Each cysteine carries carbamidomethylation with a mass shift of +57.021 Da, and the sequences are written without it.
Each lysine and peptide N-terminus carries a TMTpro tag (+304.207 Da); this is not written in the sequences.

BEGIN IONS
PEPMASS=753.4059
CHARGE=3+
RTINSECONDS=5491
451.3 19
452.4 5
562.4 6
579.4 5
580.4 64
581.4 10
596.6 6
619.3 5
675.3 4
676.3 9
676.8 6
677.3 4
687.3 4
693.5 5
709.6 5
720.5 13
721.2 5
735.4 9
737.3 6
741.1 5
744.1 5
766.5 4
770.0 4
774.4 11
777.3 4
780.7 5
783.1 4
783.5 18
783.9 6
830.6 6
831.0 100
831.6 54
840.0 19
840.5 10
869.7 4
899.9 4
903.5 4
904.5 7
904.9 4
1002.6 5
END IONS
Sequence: EGGEIIVTDMDTIEK
Assignment confidence: 0.99
Mods: only the fixed ones; Chemical formula: C85[13C]14H166N18[15N]4O34S; Theoretical neutral mass: 2257.2009 Da; Error: -2.2 ppm; Bonds covered: 6 of 14; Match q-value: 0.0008; Precursor neutral mass: 2257.196 Da; Order not shown by the fragments: E1-I5, T8-T12
Peak assignments: 451.3 y1+; 580.4 y2+; 693.5 y3+; 735.4 y10++; 903.5 b6+; 1002.6 b7+; 783.5 b12++; 840.0 b13++; 562.4 y2-H2O+; 676.3 y3-NH3+; 774.4 b12-H2O++; 831.0 b13-H2O++; 452.4 y1+ M+1; 581.4 y2+ M+1

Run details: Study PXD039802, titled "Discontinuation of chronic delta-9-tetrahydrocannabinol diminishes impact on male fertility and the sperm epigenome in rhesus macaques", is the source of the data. Sample species: Macaca mulatta. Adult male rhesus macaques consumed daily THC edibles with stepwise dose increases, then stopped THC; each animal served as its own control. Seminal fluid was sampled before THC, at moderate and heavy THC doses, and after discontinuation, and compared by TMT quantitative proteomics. The sample: run type: fraction series; material: seminal fluid; mixed conditions: pre-THC, moderate THC, heavy THC and post-discontinuation samples plus pooled reference. Proteolysis was carried out with trypsin. Mass spectrometer: Orbitrap Fusion. Fragment m/z values are accurate only to about 0.5.